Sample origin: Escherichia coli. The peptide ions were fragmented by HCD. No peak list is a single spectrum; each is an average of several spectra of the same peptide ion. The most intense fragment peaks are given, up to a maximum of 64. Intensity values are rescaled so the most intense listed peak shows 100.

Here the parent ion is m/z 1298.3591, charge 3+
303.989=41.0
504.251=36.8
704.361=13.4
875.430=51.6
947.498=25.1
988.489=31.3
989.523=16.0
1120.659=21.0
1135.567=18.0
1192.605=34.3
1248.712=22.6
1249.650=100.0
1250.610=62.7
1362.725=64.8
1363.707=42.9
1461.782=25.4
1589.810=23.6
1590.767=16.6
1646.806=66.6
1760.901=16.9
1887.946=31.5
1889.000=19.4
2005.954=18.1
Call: TIVNVRPVQIQGGDDSNVIGAIGGAVLGGFLGNTVGGGTGR
How sure: strong
Calculated mass: 3892.0555 Da | Matched intensity: 73% | Protein match: Outer membrane lipoprotein SlyB (slyB, P0A905) | Residues: 44-84 | Order not shown by the fragments: T1-I10, G12-I19, G20-I22, G24-A25, G32-N33, T34-V35, G36-R41
Assigned peaks:
1249.65 → y14
1646.81 → y19
1362.73 → y15
875.43 → y10
1363.71 → y15 13C
504.25 → y6
1192.61 → y13
1887.95 → y22
988.49 → y11
1461.78 → y16
1589.81 → y18
1248.71 → b11
1120.66 → b10
1135.57 → y12
704.36 → y8